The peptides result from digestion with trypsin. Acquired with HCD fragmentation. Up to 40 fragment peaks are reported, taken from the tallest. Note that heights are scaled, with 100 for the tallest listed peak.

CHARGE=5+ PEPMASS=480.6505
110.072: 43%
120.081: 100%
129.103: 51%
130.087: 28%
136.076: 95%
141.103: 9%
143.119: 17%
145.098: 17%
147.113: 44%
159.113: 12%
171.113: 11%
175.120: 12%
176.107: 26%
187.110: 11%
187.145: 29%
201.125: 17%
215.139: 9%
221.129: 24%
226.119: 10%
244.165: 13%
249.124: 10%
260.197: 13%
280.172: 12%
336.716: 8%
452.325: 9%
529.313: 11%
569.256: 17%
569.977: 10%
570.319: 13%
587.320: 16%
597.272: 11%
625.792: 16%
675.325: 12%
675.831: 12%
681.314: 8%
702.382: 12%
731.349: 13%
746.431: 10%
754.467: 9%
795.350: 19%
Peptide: FTAGSVEPAHHHTFGHDLVVLK (0.60)
Explained peaks: y(1) (147.113) | y(2) (260.197) | y(15) 3+ (569.977) | b(2) (249.124) | y(1)-H2O (129.103) | y(1)-NH3 (130.087) | a(2) (221.129) | imm. H (110.072) | imm. F (120.081)